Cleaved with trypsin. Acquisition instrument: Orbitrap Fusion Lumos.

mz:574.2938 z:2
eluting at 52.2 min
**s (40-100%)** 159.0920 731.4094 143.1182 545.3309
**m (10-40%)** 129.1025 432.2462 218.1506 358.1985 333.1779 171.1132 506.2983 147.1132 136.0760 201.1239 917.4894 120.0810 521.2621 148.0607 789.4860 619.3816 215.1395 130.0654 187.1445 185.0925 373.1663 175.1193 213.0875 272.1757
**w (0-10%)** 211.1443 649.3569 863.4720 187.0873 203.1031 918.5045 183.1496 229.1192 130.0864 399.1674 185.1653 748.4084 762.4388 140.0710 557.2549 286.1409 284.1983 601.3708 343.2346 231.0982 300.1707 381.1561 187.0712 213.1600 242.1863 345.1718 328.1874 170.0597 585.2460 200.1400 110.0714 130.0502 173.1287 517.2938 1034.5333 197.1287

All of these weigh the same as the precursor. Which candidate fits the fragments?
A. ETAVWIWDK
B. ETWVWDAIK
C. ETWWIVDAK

(C)
Ion matches (b and y): 3 for A, 4 for B and 8 for C.

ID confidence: high, 99%
Annotated peaks:
- 129.1025: y1-H2O+
- 130.0864: y1-NH3+
- 147.1132: y1+
- 159.0920: imm W
- 185.1653: internal-IV-CO
- 187.0712: internal-DA
- 200.1400: y2-H2O+
- 201.1239: y2-NH3+
- 203.1031: a2+
- 213.0875: b2-H2O+
- 213.1600: internal-IV
- 218.1506: y2+
- 231.0982: b2+
- 272.1757: internal-WI-CO
- 286.1409: internal-VDA
- 300.1707: internal-WI
- 328.1874: internal-IVD
- 333.1779: y3+
- 345.1718: internal-WW-CO
- 373.1663: internal-WW
- 399.1674: b3-H2O+
- 432.2462: y4+
- 545.3309: y5+
- 585.2460: b4-H2O+
- 731.4094: y6+
- 917.4894: y7+